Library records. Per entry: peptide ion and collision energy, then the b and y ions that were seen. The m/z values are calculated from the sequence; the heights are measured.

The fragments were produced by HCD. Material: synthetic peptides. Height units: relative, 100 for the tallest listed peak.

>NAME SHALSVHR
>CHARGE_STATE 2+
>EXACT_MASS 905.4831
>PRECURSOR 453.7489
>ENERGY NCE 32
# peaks
• 175.119 = 19 "y1"
• 225.098 = 79 "b2"
• 296.135 = 29 "b3"
• 312.178 = 4 "y2"
• 409.219 = 3 "b4"
• 410.233 = 23 "y7++"
• 411.246 = 4 "y3"
• 496.251 = 2 "b5"
• 498.278 = 20 "y4"
• 611.362 = 44 "y5"
• 682.399 = 100 "y6"

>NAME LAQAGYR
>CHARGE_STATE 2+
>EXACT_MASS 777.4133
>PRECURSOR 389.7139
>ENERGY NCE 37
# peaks
• 175.119 = 71 "y1"
• 185.128 = 27 "b2"
• 313.187 = 3 "b3"
• 338.182 = 15 "y2"
• 395.204 = 75 "y3"
• 466.241 = 100 "y4"
• 594.299 = 54 "y5"
• 665.337 = 61 "y6"

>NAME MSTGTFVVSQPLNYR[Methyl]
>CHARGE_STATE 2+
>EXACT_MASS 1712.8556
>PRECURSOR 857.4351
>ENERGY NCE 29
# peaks
• 189.135 = 7 "y1"
• 219.080 = 2 "b2"
• 352.198 = 3 "y2"
• 466.241 = 5 "y3"
• 478.197 = 2 "b5"
• 625.265 = 5 "b6"
• 676.378 = 83 "y5"
• 724.333 = 8 "b7"
• 804.436 = 22 "y6"
• 823.402 = 5 "b8"
• 891.468 = 100 "y7"
• 990.537 = 94 "y8"
• 1089.605 = 57 "y9"
• 1236.674 = 34 "y10"
• 1337.721 = 8 "y11"
• 1394.743 = 7 "y12"

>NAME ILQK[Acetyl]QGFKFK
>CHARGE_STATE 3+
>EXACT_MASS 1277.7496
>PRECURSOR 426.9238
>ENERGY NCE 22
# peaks
• 147.113 = 2 "y1"
• 227.175 = 16 "b2"
• 294.181 = 3 "y2"
• 355.234 = 4 "b3"
• 422.276 = 1 "y3"
• 462.769 = 18 "y7++"
• 526.798 = 95 "y8++"
• 583.340 = 100 "y9++"
• 626.366 = 5 "y5"
• 754.425 = 4 "y6"
• 924.530 = 3 "y7"

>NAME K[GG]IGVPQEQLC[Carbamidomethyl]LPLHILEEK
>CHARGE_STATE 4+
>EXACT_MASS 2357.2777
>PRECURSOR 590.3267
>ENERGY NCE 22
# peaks
• 147.113 = 2 "y1"
• 256.663 = 2 "b4++"
• 276.155 = 6 "y2"
• 305.190 = 6 "b5++"
• 356.229 = 9 "b2"
• 369.219 = 18 "b6++"
• 413.251 = 6 "b3"
• 417.897 = 2 "y10+++"
• 433.740 = 22 "b7++"
• 455.592 = 7 "y11+++"
• 489.785 = 12 "y8++"
• 497.769 = 13 "b8++"
• 498.278 = 13 "y12+++"
• 512.319 = 100 "b4"
• 518.282 = 3 "y4"
• 541.292 = 5 "y13+++"
• 546.327 = 11 "y9++"
• 554.311 = 9 "b9++"
• 609.372 = 12 "b5"
• 616.329 = 75 "y15+++"
• 626.342 = 63 "y10++"
• 631.366 = 2 "y5"
• 634.327 = 2 "b10++"
• 682.884 = 71 "y11++"
• 690.869 = 2 "b11++"
• 737.430 = 22 "b6"
• 739.395 = 8 "b12++"
• 746.913 = 53 "y12++"
• 768.425 = 3 "y6"
• 811.435 = 72 "y13++"
• 866.473 = 13 "b7"
• 875.464 = 6 "y14++"
• 923.990 = 6 "y15++"
• 978.562 = 16 "y8"
• 994.532 = 6 "b8"
• 1091.646 = 3 "y9"
• 1251.677 = 2 "y10"